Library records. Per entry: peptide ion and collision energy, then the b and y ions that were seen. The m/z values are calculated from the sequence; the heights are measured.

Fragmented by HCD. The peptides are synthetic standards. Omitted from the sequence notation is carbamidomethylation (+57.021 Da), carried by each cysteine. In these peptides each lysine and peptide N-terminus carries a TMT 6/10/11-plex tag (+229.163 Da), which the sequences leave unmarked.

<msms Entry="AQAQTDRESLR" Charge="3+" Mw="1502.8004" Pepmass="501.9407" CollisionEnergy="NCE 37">
<data>
  <ion mz="175.119" intensity="100" annotation="y1"/>
  <ion mz="288.203" intensity="10" annotation="y2"/>
  <ion mz="301.207" intensity="22" annotation="b1"/>
  <ion mz="330.693" intensity="71" annotation="y5++"/>
  <ion mz="375.235" intensity="33" annotation="y3"/>
  <ion mz="388.206" intensity="10" annotation="y6++"/>
  <ion mz="429.266" intensity="86" annotation="b2"/>
  <ion mz="438.730" intensity="5" annotation="y7++"/>
  <ion mz="500.303" intensity="81" annotation="b3"/>
  <ion mz="500.772" intensity="15" annotation="b7++"/>
  <ion mz="502.760" intensity="8" annotation="y8++"/>
  <ion mz="504.278" intensity="48" annotation="y4"/>
  <ion mz="538.278" intensity="14" annotation="y9++"/>
  <ion mz="565.294" intensity="16" annotation="b8++"/>
  <ion mz="602.307" intensity="18" annotation="y10++"/>
  <ion mz="608.810" intensity="56" annotation="b9++"/>
  <ion mz="628.362" intensity="34" annotation="b4"/>
  <ion mz="660.379" intensity="14" annotation="y5"/>
  <ion mz="665.352" intensity="48" annotation="b10++"/>
  <ion mz="729.409" intensity="8" annotation="b5"/>
  <ion mz="844.436" intensity="38" annotation="b6"/>
  <ion mz="1216.612" intensity="3" annotation="b9"/>
</data>
</msms>

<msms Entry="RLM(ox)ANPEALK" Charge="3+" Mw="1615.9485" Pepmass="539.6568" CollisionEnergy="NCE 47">
<data>
  <ion mz="193.639" intensity="25" annotation="b1++"/>
  <ion mz="250.181" intensity="5" annotation="b2++"/>
  <ion mz="323.699" intensity="3" annotation="b3++"/>
  <ion mz="376.276" intensity="100" annotation="y1"/>
  <ion mz="386.271" intensity="18" annotation="b1"/>
  <ion mz="393.750" intensity="3" annotation="y5++"/>
  <ion mz="416.239" intensity="8" annotation="b5++"/>
  <ion mz="464.765" intensity="2" annotation="b6++"/>
  <ion mz="489.360" intensity="55" annotation="y2"/>
  <ion mz="499.355" intensity="6" annotation="b2"/>
  <ion mz="529.287" intensity="4" annotation="b7++"/>
  <ion mz="560.397" intensity="71" annotation="y3"/>
  <ion mz="689.440" intensity="29" annotation="y4"/>
  <ion mz="786.492" intensity="21" annotation="y5"/>
  <ion mz="831.471" intensity="4" annotation="b5"/>
  <ion mz="1241.687" intensity="2" annotation="b9"/>
</data>
</msms>

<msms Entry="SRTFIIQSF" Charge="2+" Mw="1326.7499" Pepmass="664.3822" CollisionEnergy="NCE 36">
<data>
  <ion mz="166.086" intensity="41" annotation="y1"/>
  <ion mz="253.118" intensity="29" annotation="y2"/>
  <ion mz="317.202" intensity="4" annotation="b1"/>
  <ion mz="361.213" intensity="24" annotation="b4++"/>
  <ion mz="381.177" intensity="4" annotation="y3"/>
  <ion mz="417.755" intensity="40" annotation="b5++"/>
  <ion mz="474.297" intensity="51" annotation="b6++"/>
  <ion mz="538.327" intensity="100" annotation="b7++"/>
  <ion mz="574.351" intensity="2" annotation="b3"/>
  <ion mz="581.843" intensity="33" annotation="b8++"/>
  <ion mz="721.419" intensity="19" annotation="b4"/>
  <ion mz="834.503" intensity="61" annotation="b5"/>
  <ion mz="947.588" intensity="52" annotation="b6"/>
  <ion mz="1075.646" intensity="22" annotation="b7"/>
  <ion mz="1162.678" intensity="3" annotation="b8"/>
</data>
</msms>

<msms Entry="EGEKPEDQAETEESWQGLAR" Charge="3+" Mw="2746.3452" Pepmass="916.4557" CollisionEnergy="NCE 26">
<data>
  <ion mz="175.119" intensity="6" annotation="y1"/>
  <ion mz="246.156" intensity="2" annotation="y2"/>
  <ion mz="359.213" intensity="6" annotation="b1"/>
  <ion mz="416.262" intensity="4" annotation="y4"/>
  <ion mz="451.771" intensity="14" annotation="b4++"/>
  <ion mz="544.320" intensity="3" annotation="y5"/>
  <ion mz="545.277" intensity="7" annotation="b3"/>
  <ion mz="564.819" intensity="12" annotation="b6++"/>
  <ion mz="622.332" intensity="100" annotation="b7++"/>
  <ion mz="686.361" intensity="9" annotation="b8++"/>
  <ion mz="721.880" intensity="11" annotation="b9++"/>
  <ion mz="730.399" intensity="3" annotation="y6"/>
  <ion mz="786.401" intensity="16" annotation="b10++"/>
  <ion mz="817.432" intensity="7" annotation="y7"/>
  <ion mz="836.925" intensity="5" annotation="b11++"/>
  <ion mz="901.446" intensity="12" annotation="b12++"/>
  <ion mz="923.416" intensity="2" annotation="y16++"/>
  <ion mz="946.474" intensity="6" annotation="y8"/>
  <ion mz="965.968" intensity="8" annotation="b13++"/>
  <ion mz="1009.484" intensity="6" annotation="b14++"/>
  <ion mz="1075.517" intensity="2" annotation="y9"/>
  <ion mz="1102.045" intensity="4" annotation="y17++"/>
  <ion mz="1166.553" intensity="1" annotation="b16++"/>
  <ion mz="1176.564" intensity="4" annotation="y10"/>
  <ion mz="1195.077" intensity="5" annotation="y19++"/>
  <ion mz="1287.124" intensity="2" annotation="b19++"/>
  <ion mz="1504.703" intensity="9" annotation="y13"/>
</data>
</msms>

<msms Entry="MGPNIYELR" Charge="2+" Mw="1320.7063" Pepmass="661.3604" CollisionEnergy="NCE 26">
<data>
  <ion mz="175.119" intensity="33" annotation="y1"/>
  <ion mz="288.203" intensity="100" annotation="y2"/>
  <ion mz="361.211" intensity="32" annotation="b1"/>
  <ion mz="417.246" intensity="2" annotation="y3"/>
  <ion mz="418.232" intensity="11" annotation="b2"/>
  <ion mz="580.309" intensity="4" annotation="y4"/>
  <ion mz="742.412" intensity="26" annotation="b5"/>
  <ion mz="904.489" intensity="9" annotation="y7"/>
  <ion mz="905.475" intensity="17" annotation="b6"/>
  <ion mz="961.510" intensity="39" annotation="y8"/>
  <ion mz="1034.518" intensity="100" annotation="b7"/>
  <ion mz="1147.602" intensity="23" annotation="b8"/>
</data>
</msms>

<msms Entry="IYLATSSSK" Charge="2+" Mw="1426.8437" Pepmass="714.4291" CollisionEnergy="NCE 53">
<data>
  <ion mz="343.254" intensity="100" annotation="b1"/>
  <ion mz="376.276" intensity="15" annotation="y1"/>
  <ion mz="463.308" intensity="8" annotation="y2"/>
  <ion mz="506.318" intensity="48" annotation="b2"/>
  <ion mz="550.340" intensity="5" annotation="y3"/>
  <ion mz="619.402" intensity="15" annotation="b3"/>
  <ion mz="637.372" intensity="4" annotation="y4"/>
  <ion mz="690.439" intensity="6" annotation="b4"/>
  <ion mz="738.419" intensity="3" annotation="y5"/>
  <ion mz="791.486" intensity="1" annotation="b5"/>
  <ion mz="809.457" intensity="1" annotation="y6"/>
</data>
</msms>

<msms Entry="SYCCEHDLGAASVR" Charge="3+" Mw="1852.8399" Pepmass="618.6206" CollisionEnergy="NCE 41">
<data>
  <ion mz="175.119" intensity="89" annotation="y1"/>
  <ion mz="274.187" intensity="7" annotation="y2"/>
  <ion mz="317.202" intensity="31" annotation="b1"/>
  <ion mz="361.219" intensity="9" annotation="y3"/>
  <ion mz="432.257" intensity="27" annotation="y4"/>
  <ion mz="463.246" intensity="8" annotation="y9++"/>
  <ion mz="480.266" intensity="54" annotation="b2"/>
  <ion mz="503.294" intensity="17" annotation="y5"/>
  <ion mz="533.718" intensity="27" annotation="b6++"/>
  <ion mz="560.315" intensity="70" annotation="y6"/>
  <ion mz="591.231" intensity="64" annotation="b7++"/>
  <ion mz="640.296" intensity="61" annotation="b3"/>
  <ion mz="647.773" intensity="5" annotation="b8++"/>
  <ion mz="673.399" intensity="100" annotation="y7"/>
  <ion mz="676.284" intensity="21" annotation="b9++"/>
  <ion mz="711.803" intensity="5" annotation="b10++"/>
  <ion mz="788.426" intensity="85" annotation="y8"/>
  <ion mz="800.327" intensity="44" annotation="b4"/>
  <ion mz="925.485" intensity="20" annotation="y9"/>
  <ion mz="929.369" intensity="69" annotation="b5"/>
  <ion mz="1054.528" intensity="5" annotation="y10"/>
  <ion mz="1214.558" intensity="5" annotation="y11"/>
</data>
</msms>